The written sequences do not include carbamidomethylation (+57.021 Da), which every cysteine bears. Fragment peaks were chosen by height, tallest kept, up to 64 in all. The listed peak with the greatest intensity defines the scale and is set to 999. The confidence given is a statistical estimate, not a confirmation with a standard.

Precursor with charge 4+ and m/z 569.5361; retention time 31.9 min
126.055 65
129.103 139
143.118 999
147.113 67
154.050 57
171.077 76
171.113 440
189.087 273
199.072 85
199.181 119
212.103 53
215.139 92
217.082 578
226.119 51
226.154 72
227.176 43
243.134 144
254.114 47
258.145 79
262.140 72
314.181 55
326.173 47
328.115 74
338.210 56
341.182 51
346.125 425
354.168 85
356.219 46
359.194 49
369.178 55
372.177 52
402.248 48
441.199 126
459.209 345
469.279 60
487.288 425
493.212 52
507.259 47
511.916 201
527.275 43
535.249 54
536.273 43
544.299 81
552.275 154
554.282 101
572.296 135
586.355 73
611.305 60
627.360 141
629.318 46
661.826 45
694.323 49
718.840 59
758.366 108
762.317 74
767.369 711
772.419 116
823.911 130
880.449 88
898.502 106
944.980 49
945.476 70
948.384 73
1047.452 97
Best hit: AVSEELLPNSGHGPDGEVPKDK (0.99)
Modified residues: none
Mass error: +1.1 ppm
Explained intensity: 79%
Cleavages seen: 13 of 21
From protein: Interferon regulatory factor 3 (IRF3, Q14653)
Location: 294-315
Protein's organism: Homo sapiens
Observed mass: 2274.115 Da
Residues the ladder does not order: A1-V2, S10-D15, G16-E17, P19-K20
Peak identities: 129.103: y1-H2O, 143.118: a2, 147.113: y1, 171.113: b2, 189.087: internal SE-CO, 199.072: internal SE-H2O, 199.181: internal LL-CO, 212.103: internal PN, 215.139: internal EL-CO, 217.082: internal SE, 226.154: internal PK, 227.176: internal LL, 243.134: internal EL, 258.145: b3, 262.140: y2, 326.173: internal EVP, 328.115: internal SEE-H2O, 338.210: internal ELL-H2O, 341.182: internal PKD, 346.125: internal SEE, 354.168: internal EEL-H2O, 356.219: internal ELL, 369.178: b4-H2O, 372.177: internal EEL, 459.209: internal SEEL, 469.279: y4-H2O, 487.288: y4, 493.212: internal PNSGH, 511.916: y15+++, 586.355: y5, 611.305: b6-H2O, 629.318: b6, 661.826: y13++, 718.840: y14++, 758.366: y15-H2O++, 767.369: y15++, 772.419: y7, 823.911: y16++, 880.449: y17++, 944.980: y18++, 945.476: y18++ 13C

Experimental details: Taxon: Homo sapiens. Acquired with HCD fragmentation.